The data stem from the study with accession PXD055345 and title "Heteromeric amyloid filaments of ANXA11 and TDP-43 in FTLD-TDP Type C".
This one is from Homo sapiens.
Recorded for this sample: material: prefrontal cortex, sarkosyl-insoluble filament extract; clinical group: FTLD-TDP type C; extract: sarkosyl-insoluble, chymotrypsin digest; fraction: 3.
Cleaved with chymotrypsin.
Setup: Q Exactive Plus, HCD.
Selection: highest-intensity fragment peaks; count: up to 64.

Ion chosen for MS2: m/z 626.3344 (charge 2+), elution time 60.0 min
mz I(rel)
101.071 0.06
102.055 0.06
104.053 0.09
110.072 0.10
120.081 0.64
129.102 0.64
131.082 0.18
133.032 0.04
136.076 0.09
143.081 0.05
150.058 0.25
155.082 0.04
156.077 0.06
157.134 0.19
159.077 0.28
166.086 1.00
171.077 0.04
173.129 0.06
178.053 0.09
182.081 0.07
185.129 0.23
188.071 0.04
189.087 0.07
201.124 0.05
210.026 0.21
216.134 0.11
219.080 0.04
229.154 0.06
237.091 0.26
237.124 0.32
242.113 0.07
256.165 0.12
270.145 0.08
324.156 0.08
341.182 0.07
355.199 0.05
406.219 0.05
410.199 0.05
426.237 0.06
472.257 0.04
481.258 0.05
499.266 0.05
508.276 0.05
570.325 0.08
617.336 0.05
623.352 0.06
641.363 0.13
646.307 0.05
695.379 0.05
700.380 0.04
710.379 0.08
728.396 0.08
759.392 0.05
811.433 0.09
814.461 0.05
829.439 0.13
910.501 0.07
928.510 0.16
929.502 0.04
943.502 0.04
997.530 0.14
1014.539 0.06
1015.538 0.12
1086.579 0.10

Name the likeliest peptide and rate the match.
SKTGPVASTVSAF
Conf.: 99%

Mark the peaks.
F immonium 120.081
TG-CO internal 131.082
GP internal 155.082
TG internal 159.077
y(1)+ 166.086
ST-H2O internal 171.077
TV-CO internal 173.129
ST internal 189.087
TV internal 201.124
b(2)+ 216.134
y(2)+ 237.124
y(3)+ 324.156
TGPV internal 355.199
b(9)-H2O++ 406.219
b(11)-H2O++ 499.266
b(11)++ 508.276
b(6)+ 570.325
b(7)-H2O+ 623.352
b(7)+ 641.363
b(8)-H2O+ 710.379
b(8)+ 728.396
b(9)-H2O+ 811.433
b(9)+ 829.439
b(10)-H2O+ 910.501
b(10)+ 928.510
b(11)-H2O+ 997.530
b(11)+ 1015.538
b(12)+ 1086.579